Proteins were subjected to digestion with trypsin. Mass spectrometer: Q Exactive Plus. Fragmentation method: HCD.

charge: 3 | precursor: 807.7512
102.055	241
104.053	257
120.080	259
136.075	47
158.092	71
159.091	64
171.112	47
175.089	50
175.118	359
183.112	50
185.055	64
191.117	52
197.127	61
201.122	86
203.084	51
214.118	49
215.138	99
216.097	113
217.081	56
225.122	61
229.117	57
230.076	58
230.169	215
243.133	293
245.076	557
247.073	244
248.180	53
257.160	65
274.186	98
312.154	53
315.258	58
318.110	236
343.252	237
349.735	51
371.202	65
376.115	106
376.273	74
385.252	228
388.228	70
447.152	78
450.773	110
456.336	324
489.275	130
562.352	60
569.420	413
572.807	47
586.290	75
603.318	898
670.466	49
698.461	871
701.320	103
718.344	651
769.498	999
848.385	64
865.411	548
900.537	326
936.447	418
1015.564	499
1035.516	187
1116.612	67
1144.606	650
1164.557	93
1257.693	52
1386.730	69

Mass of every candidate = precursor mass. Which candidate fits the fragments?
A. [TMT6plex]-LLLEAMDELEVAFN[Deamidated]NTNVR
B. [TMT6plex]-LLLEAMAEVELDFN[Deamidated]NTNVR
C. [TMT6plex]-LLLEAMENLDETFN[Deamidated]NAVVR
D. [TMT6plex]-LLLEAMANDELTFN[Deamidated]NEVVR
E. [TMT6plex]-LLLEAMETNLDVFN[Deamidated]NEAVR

Answer: A
The matched b and y ions number 20 for A, 13 for B, 8 for C, 8 for D and 8 for E.

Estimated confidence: 98%
Annotation: 102.055 E immonium; 104.053 M immonium; 120.080 F immonium; 158.092 y1-NH3+; 171.112 internal VA; 175.089 internal AM-CO; 175.118 y1+; 201.122 internal EV-CO; 203.084 internal AM; 214.118 internal NV; 215.138 internal LE-CO; 216.097 internal NT; 217.081 internal DE-CO; 225.122 internal LE-H2O; 229.117 internal EV; 230.076 internal N[Deamidated]N; 230.169 cleaved tag; 243.133 internal LE; 245.076 internal DE; 247.073 internal MD; 257.160 y2-NH3+; 274.186 y2+; 315.258 a1+; 318.110 internal AMD; 343.252 b1+; 371.202 y3-NH3+; 376.115 internal MDE; 388.228 y3+; 447.152 internal EAMD; 456.336 b2+; 489.275 y4+; 569.420 b3+; 586.290 y5-NH3+; 603.318 y5+; 670.466 a4+; 698.461 b4+; 701.320 y6-NH3+; 718.344 y6+; 769.498 b5+; 848.385 y7-NH3+; 865.411 y7+; 900.537 b6+; 936.447 y8+; 1015.564 b7+; 1035.516 y9+; 1116.612 a8+; 1144.606 b8+; 1164.557 y10+; 1257.693 b9+; 1386.730 b10+